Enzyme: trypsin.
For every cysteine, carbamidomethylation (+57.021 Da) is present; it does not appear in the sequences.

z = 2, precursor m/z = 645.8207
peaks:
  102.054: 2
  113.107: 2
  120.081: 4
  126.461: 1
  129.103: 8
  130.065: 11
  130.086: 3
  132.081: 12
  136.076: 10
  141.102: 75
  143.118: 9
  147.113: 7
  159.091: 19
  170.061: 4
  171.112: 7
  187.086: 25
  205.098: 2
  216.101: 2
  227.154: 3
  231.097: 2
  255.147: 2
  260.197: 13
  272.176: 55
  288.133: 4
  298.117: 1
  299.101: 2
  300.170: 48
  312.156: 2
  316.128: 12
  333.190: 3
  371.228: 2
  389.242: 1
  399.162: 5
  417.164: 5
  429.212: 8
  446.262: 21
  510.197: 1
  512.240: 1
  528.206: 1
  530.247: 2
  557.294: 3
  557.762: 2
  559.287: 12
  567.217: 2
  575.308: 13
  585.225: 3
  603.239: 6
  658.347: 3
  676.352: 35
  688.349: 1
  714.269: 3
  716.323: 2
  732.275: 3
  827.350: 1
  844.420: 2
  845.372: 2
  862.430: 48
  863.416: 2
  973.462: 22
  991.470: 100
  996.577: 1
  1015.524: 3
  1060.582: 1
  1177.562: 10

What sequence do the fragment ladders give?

Given a precursor m/z of 645.8207 and a charge of 2+, the neutral mass equals 1289.627 Da.

The y-ion series, read from the C-terminus, with a start of 19.018 (water plus a proton):
y1 147.113: +128.095 = K
y2 260.197: +113.084 = L/I
y3 389.242: +129.045 = E
y4 446.262: +57.020 = G
y5 575.308: +129.046 = E
y6 676.352: +101.044 = T
y7 862.430: +186.078 = W
y8 991.470: +129.040 = E
y9 1177.562: +186.092 = W
How far from the last y ion to MH+? 113.07 = L/I

We read the b series from the N-terminus, starting from a proton (1.007):
b2 300.170: +299.163 = a gap that may be L/I + W (this step gives no order)
b3 429.212: +129.042 = E
b(n) 845.372: +416.160 = a stretch that the mass alone does not identify

It matches LWEWTEGELK, which is 1289.629 Da by calculation. The steps do not tell L from I, so the letters chosen there are not shown by the ladders.

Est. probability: 0.99
Peaks accounted for:
imm E 102.054
y1-H2O 129.103
y1-NH3 130.086
y1 147.113
imm W 159.091
int TE 231.097
y2 260.197
a2 272.176
int WT 288.133
int WE-H2O 298.117
b2 300.170
int WE 316.128
y3-H2O 371.228
y3 389.242
int TEGE 417.164
b3 429.212
y4 446.262
y5-H2O 557.294
y5 575.308
y6-H2O 658.347
y6 676.352
y7-H2O 844.420
b6 845.372
y7 862.430
y8-H2O 973.462
y8 991.470
y9 1177.562